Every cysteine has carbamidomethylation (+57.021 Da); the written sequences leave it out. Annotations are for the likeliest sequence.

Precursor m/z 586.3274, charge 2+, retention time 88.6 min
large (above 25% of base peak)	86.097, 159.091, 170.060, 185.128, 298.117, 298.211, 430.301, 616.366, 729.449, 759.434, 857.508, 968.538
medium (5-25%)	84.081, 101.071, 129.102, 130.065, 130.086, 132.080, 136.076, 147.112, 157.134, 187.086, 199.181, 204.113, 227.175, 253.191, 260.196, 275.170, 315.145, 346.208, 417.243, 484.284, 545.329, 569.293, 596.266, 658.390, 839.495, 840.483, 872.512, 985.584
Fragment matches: 147.112 [y1 +K], 260.196 [y2 +I], 430.301 [y4 +GL], 545.329 [y5 +D], 616.366 [y6 +A], 729.449 [y7 +L], 857.508 [y8 +Q], 315.145 [b2 +WQ], 129.102 [y1-H2O], 130.086 [y1-NH3], 839.495 [y8-H2O], 840.483 [y8-NH3], 968.538 [y9-NH3], 484.284 [y9-H2O^2], 298.117 [b2-NH3], 199.181 [internal LI-CO], 227.175 [internal LI], 84.081 [Imm-K-NH3], 86.097 [Imm-L/I], 101.071 [Imm-Q], 159.091 [Imm-W]
Candidate: WQQLADGLIK [99%]
Modifications: none
Theoretical neutral mass: 1170.6397 Da
Precursor mass error: +0.5 ppm
Explained intensity: 58%
Backbone bonds with an ion: 7 of 9
From protein: N-acetylglucosamine-6-phosphate deacetylase (BATR1942_15410, A0ABM5M1L3)
Organism: Bacillus atrophaeus
Measured neutral mass: 1170.640 Da
Order not shown by the fragments: W1-Q2, G7-L8
Likely co-fragmented peptide: IALLTAGLAAQK, charge 2, m/z 585.37; its peaks: 185.128 [b2], 275.170 [y2], 298.211 [b3], 346.208 [y3], 417.243 [y4], 658.390 [y7], 759.434 [y8]

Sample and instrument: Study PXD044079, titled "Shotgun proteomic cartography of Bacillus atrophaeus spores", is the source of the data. Sample species: Bacillus atrophaeus ATCC 9372. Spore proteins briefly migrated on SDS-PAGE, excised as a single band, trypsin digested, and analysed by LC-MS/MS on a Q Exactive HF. Experimental condition: strain: ATCC 9372; material: spores; extract: SDS-PAGE single band, trypsin digest. Protease: trypsin. The instrument in this experiment was Q Exactive HF.